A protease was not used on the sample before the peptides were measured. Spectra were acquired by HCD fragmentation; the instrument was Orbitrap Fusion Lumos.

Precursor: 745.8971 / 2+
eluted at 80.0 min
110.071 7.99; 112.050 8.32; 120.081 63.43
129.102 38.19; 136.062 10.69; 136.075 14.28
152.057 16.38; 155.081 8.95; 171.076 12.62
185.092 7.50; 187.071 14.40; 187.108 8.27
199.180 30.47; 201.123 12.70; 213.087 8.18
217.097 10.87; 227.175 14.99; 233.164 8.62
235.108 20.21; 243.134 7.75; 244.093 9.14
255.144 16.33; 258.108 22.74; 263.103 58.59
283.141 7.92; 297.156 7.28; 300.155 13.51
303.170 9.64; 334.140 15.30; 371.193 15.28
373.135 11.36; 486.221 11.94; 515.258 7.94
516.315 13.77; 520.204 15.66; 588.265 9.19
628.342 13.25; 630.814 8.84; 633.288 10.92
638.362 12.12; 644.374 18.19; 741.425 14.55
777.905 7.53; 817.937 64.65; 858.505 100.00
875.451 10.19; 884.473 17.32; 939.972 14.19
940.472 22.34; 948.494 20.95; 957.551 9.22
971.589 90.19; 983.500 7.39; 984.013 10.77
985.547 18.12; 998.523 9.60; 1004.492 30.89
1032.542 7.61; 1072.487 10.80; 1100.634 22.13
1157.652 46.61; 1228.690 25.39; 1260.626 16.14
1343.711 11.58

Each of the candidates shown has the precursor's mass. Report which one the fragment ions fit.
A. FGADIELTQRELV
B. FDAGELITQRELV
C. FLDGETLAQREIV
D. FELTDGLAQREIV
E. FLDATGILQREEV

FDAGELITQRELV, listed as B. Matched fragment ions of the b and y series: 8 for A, 14 for B, 5 for C, 5 for D and 1 for E.

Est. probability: 99%
Ion assignments: 120.08 is F immonium, 187.07 is int DA, 199.18 is int LI-CO, 227.18 is int LI, 235.11 is a2, 243.13 is int EL, 244.09 is int DAG, 258.11 is int AGE, 263.10 is b2, 300.16 is int GEL, 334.14 is b3, 371.19 is int AGEL, 373.14 is int DAGE, 515.26 is int TQRE, 516.32 is y4, 520.20 is b5, 630.81 is b11 2+, 633.29 is b6, 644.37 is y5, 858.51 is y7, 971.59 is y8, 1100.63 is y9, 1157.65 is y10, 1228.69 is y11, 1260.63 is b11, 1343.71 is y12